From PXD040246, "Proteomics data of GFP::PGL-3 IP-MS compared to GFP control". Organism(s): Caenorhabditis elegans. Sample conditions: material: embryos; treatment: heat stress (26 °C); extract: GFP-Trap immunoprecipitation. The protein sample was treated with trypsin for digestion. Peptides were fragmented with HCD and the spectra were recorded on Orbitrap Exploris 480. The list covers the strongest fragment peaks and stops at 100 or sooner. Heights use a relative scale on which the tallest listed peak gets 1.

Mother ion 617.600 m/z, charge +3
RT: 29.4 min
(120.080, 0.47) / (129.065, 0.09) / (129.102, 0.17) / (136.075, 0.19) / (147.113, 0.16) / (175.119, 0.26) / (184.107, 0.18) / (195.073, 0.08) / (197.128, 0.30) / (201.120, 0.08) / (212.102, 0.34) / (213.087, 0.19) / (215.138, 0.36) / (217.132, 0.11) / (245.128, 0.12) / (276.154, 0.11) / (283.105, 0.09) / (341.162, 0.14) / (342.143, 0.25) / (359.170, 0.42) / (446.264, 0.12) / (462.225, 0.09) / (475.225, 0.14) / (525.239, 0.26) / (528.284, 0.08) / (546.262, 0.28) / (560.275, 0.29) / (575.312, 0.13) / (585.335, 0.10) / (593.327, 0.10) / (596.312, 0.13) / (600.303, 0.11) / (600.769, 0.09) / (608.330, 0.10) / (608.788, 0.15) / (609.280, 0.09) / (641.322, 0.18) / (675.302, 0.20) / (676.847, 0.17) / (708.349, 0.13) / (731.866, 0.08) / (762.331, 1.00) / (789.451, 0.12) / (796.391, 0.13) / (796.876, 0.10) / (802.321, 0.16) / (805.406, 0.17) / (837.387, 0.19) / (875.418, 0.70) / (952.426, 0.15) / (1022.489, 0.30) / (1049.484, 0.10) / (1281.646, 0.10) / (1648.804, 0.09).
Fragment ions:
147.113,y1
276.154,y2
446.264,y4
593.327,y5
708.349,y6
837.387,y7
952.426,y8
1049.484,y9
525.239,y9(2+)
215.138,b2
802.321,b7
129.102,y1-H2O
575.312,y5-H2O
197.128,b2-H2O
120.080,immonium F
Leading candidate: ITNQDDDPDEDFAVEK [99%]
Modifications: none
Chemical formula: C77H115N19O34
Theoretical neutral mass: 1849.7854 Da
Intensity explained: 28%
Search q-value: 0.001
Protein: Chromo domain-containing protein (cec-5, Q19973)
Neutral mass: 1849.778 Da